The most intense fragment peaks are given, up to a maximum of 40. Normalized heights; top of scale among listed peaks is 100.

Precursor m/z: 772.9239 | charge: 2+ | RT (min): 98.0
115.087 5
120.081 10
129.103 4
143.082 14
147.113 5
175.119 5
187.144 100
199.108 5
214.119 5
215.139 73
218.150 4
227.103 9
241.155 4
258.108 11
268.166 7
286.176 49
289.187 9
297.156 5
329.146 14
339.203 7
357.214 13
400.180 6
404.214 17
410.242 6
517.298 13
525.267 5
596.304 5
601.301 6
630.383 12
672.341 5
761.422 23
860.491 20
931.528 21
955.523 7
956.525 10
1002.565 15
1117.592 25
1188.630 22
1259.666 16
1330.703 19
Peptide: TLAAADAAVMLIDAAK
How sure: 0.99
Modified residues: none | Formula: C67H117N17O22S | Error: +3.4 ppm | Protein's organism: Myxococcus xanthus
Annotation:
187.144: a2
215.139: b2
286.176: b3
1117.592: y11
761.422: y7
1188.630: y12
931.528: y9
860.491: y8
1330.703: y14
404.214: y4
1259.666: y13
1002.565: y10
329.146: internal AAAD
143.082: internal AA
517.298: y5
357.214: b4
630.383: y6
258.108: internal AAD
289.187: y3
339.203: b4-H2O
268.166: b3-H2O
410.242: b5-H2O
596.304: b7-H2O
147.113: y1
115.087: internal AA-CO
525.267: b6-H2O
214.119: internal AAA
218.150: y2
129.103: y1-H2O

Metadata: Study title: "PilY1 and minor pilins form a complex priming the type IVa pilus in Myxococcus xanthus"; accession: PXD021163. Sample from Myxococcus xanthus DK 1622. Recorded for this sample: strain: DK1622 derivative. Enzymatic digestion was performed using trypsin. Instrument for these spectra: Q Exactive.